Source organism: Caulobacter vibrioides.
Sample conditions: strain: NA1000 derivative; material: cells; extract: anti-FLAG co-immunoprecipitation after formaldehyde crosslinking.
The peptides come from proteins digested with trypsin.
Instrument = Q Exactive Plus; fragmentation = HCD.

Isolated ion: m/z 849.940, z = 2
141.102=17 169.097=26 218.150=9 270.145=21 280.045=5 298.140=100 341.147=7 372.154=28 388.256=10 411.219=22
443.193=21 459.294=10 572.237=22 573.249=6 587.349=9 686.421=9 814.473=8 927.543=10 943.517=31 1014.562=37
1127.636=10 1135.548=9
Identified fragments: int PA-28 = 141.102 | int PA = 169.097 | y2 = 218.150 | int PAE = 298.140 | b3 = 372.154 | y4 = 388.256 | b4 = 443.193 | y5 = 459.294 | b5 = 572.237 | y6 = 587.349 | y7 = 686.421 | y8 = 814.473 | y9 = 943.517 | y10 = 1014.562 | y11 = 1127.636
Top hit: (pyro)-QYPAELAEQVQAGLAK
Match confidence: confident, 99%
PTMs: cyclisation to pyroglutamate on the N-terminus; Calculated mass: 1697.8625 Da; Organism: Caulobacter vibrioides